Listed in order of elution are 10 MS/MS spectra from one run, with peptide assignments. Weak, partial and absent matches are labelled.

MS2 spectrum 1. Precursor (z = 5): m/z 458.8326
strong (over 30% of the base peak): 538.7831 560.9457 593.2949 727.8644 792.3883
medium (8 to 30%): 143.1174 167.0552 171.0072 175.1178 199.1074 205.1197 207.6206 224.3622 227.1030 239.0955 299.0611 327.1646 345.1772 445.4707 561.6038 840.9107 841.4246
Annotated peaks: y1 +R = 175.1178, y3^2+ +PH = 205.1197, y9^2+ = 538.7831, y13^2+ = 727.8644, y14^2+ +E = 792.3883, y15^2+ +P = 840.9107, y15^3+ = 560.9457, y16^3+ +P = 593.2949, b4 = 345.1772, b4-18 = 327.1646, a2 = 143.1174, int(TP) = 199.1074, int(PE) = 227.1030
Call: VASSPAPPEGPSHPREPSTPHR, 0.90
Modified residues: none; Calculated monoisotopic mass: 2289.1250 Da; Protein match: Citron Rho-interacting kinase (CIT, O14578); Order not fixed by the main ion series: V1-S4, P5-A6, G10-H13, P14-T19, P20-H21

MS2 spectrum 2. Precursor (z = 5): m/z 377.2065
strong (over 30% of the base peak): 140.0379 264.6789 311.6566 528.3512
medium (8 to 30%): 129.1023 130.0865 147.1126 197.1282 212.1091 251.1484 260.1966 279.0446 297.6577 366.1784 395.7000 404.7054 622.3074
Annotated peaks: y1 +K = 147.1126, y2 +L = 260.1966, b3^2+ +HRE = 212.1091, b5 +AQ = 622.3074, b5^2+ = 311.6566, b7^2+ +VS = 404.7054, y1-18 = 129.1023, y1-17 = 130.0865, b7-18^2+ = 395.7000, int(HL) = 251.1484, int(EVH) = 366.1784
Call: HREAQVSAQHLEVHLK, 0.90
Modified residues: none; Calculated monoisotopic mass: 1880.9969 Da; Protein match: Citron Rho-interacting kinase (CIT, O14578); Order not fixed by the main ion series: H1-E3, A4-Q5, V6-S7, A8-H14

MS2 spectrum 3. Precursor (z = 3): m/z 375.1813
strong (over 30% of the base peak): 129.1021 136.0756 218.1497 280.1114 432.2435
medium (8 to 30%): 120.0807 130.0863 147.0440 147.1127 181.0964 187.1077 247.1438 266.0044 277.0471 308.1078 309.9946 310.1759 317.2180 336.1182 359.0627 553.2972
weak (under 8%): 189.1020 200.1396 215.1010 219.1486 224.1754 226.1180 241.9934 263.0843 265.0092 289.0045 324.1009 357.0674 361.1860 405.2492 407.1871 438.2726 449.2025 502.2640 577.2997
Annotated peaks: y1 +K = 147.1127, y2 +Y = 310.1759, y3 +K = 438.2726, y4 +D = 553.2972, b2 +YC(+57.02) = 324.1009, b6^2+ = 407.1871, y1-18 = 129.1021, y1-17 = 130.0863, imm. F = 120.0807, imm. Y = 136.0756
Call: YC(+57.02)FVDKYK at M+1, 0.75

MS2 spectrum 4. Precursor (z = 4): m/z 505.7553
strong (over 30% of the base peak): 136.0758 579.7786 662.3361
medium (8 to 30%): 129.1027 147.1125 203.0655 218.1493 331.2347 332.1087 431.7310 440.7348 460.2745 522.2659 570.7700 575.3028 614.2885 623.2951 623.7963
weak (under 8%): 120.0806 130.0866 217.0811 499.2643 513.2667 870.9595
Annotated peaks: y1 +K = 147.1125, y2 +A = 218.1493, y3 +L = 331.2347, y4 +E = 460.2745, y5 +D = 575.3028, y6 +S = 662.3361, y8^2+ +SL = 431.7310, y10^2+ +YD = 570.7700, y11^2+ +S = 614.2885, b7^2+ = 440.7348, b8^2+ +Y = 522.2659, b9^2+ +D = 579.7786, b10^2+ +S = 623.2951, y1-18 = 129.1027, y1-17 = 130.0866, int(DS) = 203.0655, int(ES) = 217.0811, int(SDE) = 332.1087, imm. Y = 136.0758, b10^2+ 13C = 623.7963
Call: KRHLEESYDSLSDELAK, 0.99
Modified residues: none; Calculated monoisotopic mass: 2018.9909 Da; Protein match: Kinesin heavy chain isoform 5A (KIF5A, Q12840); Order not fixed by the main ion series: K1-E6

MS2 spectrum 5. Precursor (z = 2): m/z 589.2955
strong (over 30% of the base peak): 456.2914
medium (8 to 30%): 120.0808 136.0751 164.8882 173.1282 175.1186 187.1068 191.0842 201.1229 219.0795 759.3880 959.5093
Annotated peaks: y1 +R = 175.1186, y4 +PLA = 456.2914, y7 +TSD = 759.3880, y9 +SL = 959.5093, b2 +M(+15.99)A = 219.0795, a2 = 191.0842, int(SL-28) = 173.1282, int(SL) = 201.1229
Call: M(+15.99)ASLTSDPLAR, 0.90
Modified residues: oxidation on M1; Calculated monoisotopic mass: 1176.5809 Da; Protein match: Arginine-glutamic acid dipeptide repeats protein (RERE, Q9P2R6); Order not fixed by the main ion series: M1-A2, S3-L4, T5-D7, P8-A10

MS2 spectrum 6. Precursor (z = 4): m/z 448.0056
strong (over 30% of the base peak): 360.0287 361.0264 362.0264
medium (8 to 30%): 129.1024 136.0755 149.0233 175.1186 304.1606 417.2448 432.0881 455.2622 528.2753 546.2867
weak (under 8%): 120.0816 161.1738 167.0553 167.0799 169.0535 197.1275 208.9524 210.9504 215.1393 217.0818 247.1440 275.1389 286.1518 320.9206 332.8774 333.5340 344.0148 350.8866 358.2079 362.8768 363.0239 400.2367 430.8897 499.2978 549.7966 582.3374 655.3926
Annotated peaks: y1 +R = 175.1186, y2 +E = 304.1606, y3 +L = 417.2448, y4 +E = 546.2867, b5 = 655.3926, y2-18 = 286.1518, y4-18 = 528.2753, b2-17 = 275.1389, imm. Y = 136.0755
Call: KYIIHKYPSLELER, 0.90
Modified residues: none; Calculated monoisotopic mass: 1787.9934 Da; Protein match: Heterochromatin protein 1-binding protein 3 (HP1BP3, Q5SSJ5); Order not fixed by the main ion series: K1-H5, K6-L10

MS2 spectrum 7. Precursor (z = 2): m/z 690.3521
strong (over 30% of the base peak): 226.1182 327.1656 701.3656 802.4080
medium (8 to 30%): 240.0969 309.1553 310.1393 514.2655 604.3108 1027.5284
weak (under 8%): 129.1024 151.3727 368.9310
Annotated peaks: y5 = 604.3108, y6 +P = 701.3656, y7 +T = 802.4080, y9 +PQ = 1027.5284, y9^2+ = 514.2655, b2 +(-17.03)-QQ = 240.0969, y1-18 = 129.1024, int(PQ) = 226.1182, int(PQT-18) = 309.1553, int(PQT) = 327.1656
Call: (-17.03)-QQLPQTPPSC(+57.02)LK, 0.90
Modified residues: cyclisation to pyroglutamate on the N-terminus and carbamidomethylation on C10; Calculated monoisotopic mass: 1378.6915 Da; Protein match: pre-rRNA 2'-O-ribose RNA methyltransferase FTSJ3 (FTSJ3, Q8IY81); Order not fixed by the main ion series: Q1-Q2, P4-Q5, P8-K12

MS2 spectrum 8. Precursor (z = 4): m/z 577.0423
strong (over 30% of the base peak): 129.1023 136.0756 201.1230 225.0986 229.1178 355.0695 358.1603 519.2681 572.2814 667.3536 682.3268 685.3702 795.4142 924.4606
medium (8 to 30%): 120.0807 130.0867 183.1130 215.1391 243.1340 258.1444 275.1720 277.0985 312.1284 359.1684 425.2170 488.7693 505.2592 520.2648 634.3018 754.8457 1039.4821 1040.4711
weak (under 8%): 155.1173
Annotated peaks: y2 +QK = 275.1720, y4 +TE = 505.2592, y5 +E = 634.3018, b2 +SH = 225.0986, b3 +S = 312.1284, b4 +I = 425.2170, b5 +F = 572.2814, b6 +L = 685.3702, y1-18 = 129.1023, y1-17 = 130.0867, y2-17 = 258.1444, b6-18 = 667.3536, imm. F = 120.0807
Call: SHSIFLINIKQENM(+15.99)ETEQK, 0.90
Modified residues: oxidation on M14; Calculated monoisotopic mass: 2304.1420 Da; Protein match: Kinesin heavy chain isoform 5A (KIF5A, Q12840); Order not fixed by the main ion series: S1-H2, I7-M14, T16-E17, Q18-K19

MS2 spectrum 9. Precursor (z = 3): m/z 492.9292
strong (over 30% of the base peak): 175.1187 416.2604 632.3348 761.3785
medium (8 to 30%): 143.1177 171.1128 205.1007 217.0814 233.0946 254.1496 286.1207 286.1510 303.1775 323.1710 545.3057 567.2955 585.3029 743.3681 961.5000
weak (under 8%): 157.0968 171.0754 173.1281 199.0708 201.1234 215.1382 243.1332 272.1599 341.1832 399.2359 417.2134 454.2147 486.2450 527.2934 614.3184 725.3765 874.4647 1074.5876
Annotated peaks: y1 +R = 175.1187, y2 +Q = 303.1775, y3 +L = 416.2604, y4 +E = 545.3057, y5 +S = 632.3348, y6 +E = 761.3785, y7 +L = 874.4647, y8 +S = 961.5000, y9 +L = 1074.5876, b2 +VA = 171.1128, b3 +T = 272.1599, y2-17 = 286.1510, y3-17 = 399.2359, y4-18 = 527.2934, y5-18 = 614.3184, y6-18 = 743.3681, b3-18 = 254.1496, b6-18 = 585.3029, a2 = 143.1177, int(LS-28) = 173.1281, int(ES-18) = 199.0708, int(LS) = 201.1234, int(TM-28) = 205.1007, int(LE-28) = 215.1382, int(ES) = 217.0814, int(TM) = 233.0946, int(LE) = 243.1332, int(ATML) = 417.2134
Call: VATMLSLESELQR, 0.99
Modified residues: none; Calculated monoisotopic mass: 1475.7654 Da; Protein match: Kinesin heavy chain isoform 5A (KIF5A, Q12840); Order not fixed by the main ion series: V1-A2

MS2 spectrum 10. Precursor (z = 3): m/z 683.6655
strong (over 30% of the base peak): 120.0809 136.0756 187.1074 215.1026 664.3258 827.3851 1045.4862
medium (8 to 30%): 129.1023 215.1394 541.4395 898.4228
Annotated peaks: y7 = 664.3258, y8 +Y = 827.3851, y9 +A = 898.4228, y10 +F = 1045.4862, b2 +DV = 215.1026, y1-18 = 129.1023, a2 = 187.1074, int(TI) = 215.1394, imm. F = 120.0809, imm. Y = 136.0756
Call: DVLAGYNGTIFAYGQTSSGK, 0.90
Modified residues: none; Calculated monoisotopic mass: 2047.9851 Da; Protein match: Kinesin heavy chain isoform 5A (KIF5A, Q12840); Order not fixed by the main ion series: D1-V2, L3-I10, G14-K20

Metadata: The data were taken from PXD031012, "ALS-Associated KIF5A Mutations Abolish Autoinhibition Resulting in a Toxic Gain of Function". The sample originates from Homo sapiens. Conditions of this sample: strain: SK-N-AS; material: cell lysate; treatment: anti-V5 immunoprecipitation; time: 24 h after transfection; extract: V5 immunoprecipitate eluate; method: nanoLC C18, positive mode, DDA, Q Exactive. Proteins were proteolysed with trypsin.